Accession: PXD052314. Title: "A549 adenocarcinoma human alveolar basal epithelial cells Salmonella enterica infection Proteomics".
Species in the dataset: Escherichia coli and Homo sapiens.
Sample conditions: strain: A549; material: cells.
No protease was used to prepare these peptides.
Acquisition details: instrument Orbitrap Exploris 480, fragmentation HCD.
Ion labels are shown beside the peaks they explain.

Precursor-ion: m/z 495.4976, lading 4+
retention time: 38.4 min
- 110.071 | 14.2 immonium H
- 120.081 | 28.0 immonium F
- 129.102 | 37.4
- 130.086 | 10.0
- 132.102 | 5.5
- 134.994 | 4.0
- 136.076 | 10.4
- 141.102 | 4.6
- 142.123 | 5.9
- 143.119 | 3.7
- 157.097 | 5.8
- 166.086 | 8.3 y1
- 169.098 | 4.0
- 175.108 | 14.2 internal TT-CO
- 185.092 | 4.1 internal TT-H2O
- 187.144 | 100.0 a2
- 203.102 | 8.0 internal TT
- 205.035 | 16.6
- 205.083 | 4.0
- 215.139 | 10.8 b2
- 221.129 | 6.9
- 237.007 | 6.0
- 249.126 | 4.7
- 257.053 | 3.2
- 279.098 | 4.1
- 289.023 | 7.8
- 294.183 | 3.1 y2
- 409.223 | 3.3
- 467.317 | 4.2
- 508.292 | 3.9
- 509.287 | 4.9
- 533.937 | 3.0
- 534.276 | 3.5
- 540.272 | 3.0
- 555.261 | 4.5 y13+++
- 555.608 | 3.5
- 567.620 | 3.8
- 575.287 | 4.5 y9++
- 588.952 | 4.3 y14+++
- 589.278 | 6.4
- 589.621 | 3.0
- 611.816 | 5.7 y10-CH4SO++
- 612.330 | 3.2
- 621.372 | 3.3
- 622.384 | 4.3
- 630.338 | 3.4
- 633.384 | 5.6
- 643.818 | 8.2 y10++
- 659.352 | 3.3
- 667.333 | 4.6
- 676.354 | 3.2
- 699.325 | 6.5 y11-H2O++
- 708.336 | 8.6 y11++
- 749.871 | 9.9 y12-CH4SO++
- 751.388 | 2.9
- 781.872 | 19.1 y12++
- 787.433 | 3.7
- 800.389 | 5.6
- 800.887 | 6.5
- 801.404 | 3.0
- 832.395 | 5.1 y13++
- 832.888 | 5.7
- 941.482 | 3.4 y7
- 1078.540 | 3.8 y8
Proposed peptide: TITTFEHAHNMRVM[Oxidation]KF 60%; TITTFEHAHNM[Oxidation]RVMKF 40%
Protein: Elongation factor 2 (EEF2, P13639) | Residues: 484-499 | Organism: Homo sapiens